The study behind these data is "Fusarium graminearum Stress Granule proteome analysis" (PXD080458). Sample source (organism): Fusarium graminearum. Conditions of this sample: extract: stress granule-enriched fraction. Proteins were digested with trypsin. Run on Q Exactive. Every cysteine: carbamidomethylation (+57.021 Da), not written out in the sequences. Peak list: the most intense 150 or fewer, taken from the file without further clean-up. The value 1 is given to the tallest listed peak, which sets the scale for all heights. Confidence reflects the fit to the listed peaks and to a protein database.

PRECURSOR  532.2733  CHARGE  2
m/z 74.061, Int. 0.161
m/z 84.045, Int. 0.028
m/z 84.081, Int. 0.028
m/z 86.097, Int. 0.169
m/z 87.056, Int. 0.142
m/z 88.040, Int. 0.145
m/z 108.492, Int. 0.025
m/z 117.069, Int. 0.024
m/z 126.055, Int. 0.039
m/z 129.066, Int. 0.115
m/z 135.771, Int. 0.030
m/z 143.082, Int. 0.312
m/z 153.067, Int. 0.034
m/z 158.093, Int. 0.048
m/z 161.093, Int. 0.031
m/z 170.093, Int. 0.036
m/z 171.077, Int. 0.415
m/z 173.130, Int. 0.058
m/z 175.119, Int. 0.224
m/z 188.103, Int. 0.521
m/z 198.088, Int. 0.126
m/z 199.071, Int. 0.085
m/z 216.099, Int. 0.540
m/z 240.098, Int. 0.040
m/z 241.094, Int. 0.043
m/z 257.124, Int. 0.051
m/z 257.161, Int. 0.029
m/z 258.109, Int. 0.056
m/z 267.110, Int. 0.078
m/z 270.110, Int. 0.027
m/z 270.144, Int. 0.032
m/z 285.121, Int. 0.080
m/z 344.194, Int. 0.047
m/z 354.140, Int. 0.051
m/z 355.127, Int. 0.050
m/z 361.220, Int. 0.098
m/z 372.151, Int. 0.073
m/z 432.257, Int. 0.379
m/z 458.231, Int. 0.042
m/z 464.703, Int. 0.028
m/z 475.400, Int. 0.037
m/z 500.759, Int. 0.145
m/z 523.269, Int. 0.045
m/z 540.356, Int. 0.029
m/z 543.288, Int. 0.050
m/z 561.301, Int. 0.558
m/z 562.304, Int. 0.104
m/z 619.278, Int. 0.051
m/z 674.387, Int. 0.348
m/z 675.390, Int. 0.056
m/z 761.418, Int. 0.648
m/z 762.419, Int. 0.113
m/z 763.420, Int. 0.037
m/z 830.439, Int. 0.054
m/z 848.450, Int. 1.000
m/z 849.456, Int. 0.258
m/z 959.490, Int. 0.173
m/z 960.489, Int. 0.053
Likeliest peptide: NTSSIEASVR (0.99)
Formula: C42H74N14O18
Theoretical neutral mass: 1062.5306 Da
Mass error: +1.4 ppm
Cleavages seen: 7 of 9
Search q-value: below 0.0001
Protein match: Protein-lysine N-methyltransferase EFM5 (EFM5, A0A9N8RAT5)
Location: 106-115
Organism: Gibberella zeae
Order not shown by the fragments: N1-T2, S8-V9
Fragment assignments: 74.06 immonium T; 84.05 immonium E-H2O; 86.10 immonium L/I; 87.06 a1; 158.09 y1-NH3; 175.12 y1; 188.10 a2; 198.09 b2-H2O; 199.07 b2-NH3; 216.10 b2; 257.16 y2-NH3; 285.12 b3-H2O; 344.19 y3-NH3; 361.22 y3; 372.15 b4-H2O; 432.26 y4; 523.27 precursor-H2O++; 543.29 y5-H2O; 561.30 y5; 562.30 y5 M+1; 674.39 y6; 675.39 y6 M+1; 761.42 y7; 762.42 y7 M+1; 763.42 y7 M+2; 830.44 y8-H2O; 848.45 y8; 849.46 y8 M+1